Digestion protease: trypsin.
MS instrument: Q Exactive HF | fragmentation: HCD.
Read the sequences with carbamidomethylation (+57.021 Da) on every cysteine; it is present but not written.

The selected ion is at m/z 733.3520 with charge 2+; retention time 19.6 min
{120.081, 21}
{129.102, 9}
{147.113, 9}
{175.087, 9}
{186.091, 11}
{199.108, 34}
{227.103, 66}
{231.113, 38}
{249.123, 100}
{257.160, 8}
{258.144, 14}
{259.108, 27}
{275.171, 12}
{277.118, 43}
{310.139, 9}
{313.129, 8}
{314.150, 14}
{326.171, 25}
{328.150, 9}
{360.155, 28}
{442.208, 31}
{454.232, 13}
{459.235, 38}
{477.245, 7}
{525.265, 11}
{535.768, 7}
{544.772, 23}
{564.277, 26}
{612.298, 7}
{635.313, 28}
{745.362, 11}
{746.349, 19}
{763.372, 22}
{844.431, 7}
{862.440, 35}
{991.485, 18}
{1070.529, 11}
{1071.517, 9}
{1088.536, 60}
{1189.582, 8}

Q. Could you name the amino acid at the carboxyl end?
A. Lysine, i.e. K.

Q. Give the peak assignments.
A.
  120.081 imm F
  129.102 y1-H2O
  147.113 y1
  199.108 internal-TP
  227.103 internal-PE
  249.123 a2
  257.160 y2-H2O
  258.144 y2-NH3
  259.108 b2-H2O
  275.171 y2
  277.118 b2
  310.139 internal-TPE-H2O
  326.171 internal-PEV
  328.150 internal-TPE
  360.155 b3-H2O
  454.232 internal-PEVQ
  459.235 y3-H2O
  477.245 y3
  525.265 internal-PEVQA
  535.768 y9-H2O++
  544.772 y9++
  564.277 y4
  612.298 internal-PEVQAS
  635.313 y5
  745.362 y6-H2O
  746.349 y6-NH3
  763.372 y6
  844.431 y7-H2O
  862.440 y7
  991.485 y8
  1070.529 y9-H2O
  1071.517 y9-NH3
  1088.536 y9
  1189.582 y10

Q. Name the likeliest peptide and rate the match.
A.
#1 EFTPEVQASW[+15.9949]QK (90%)

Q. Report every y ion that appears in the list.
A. y1, y2, y3, y4, y5, y6, y7, y8, y9 and y10.

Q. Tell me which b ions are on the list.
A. b2.

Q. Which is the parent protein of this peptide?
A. Hemoglobin subunit gamma-2 (HBG2, P69892), residues 122 to 133; the same sequence is also encoded elsewhere (other genes: 1).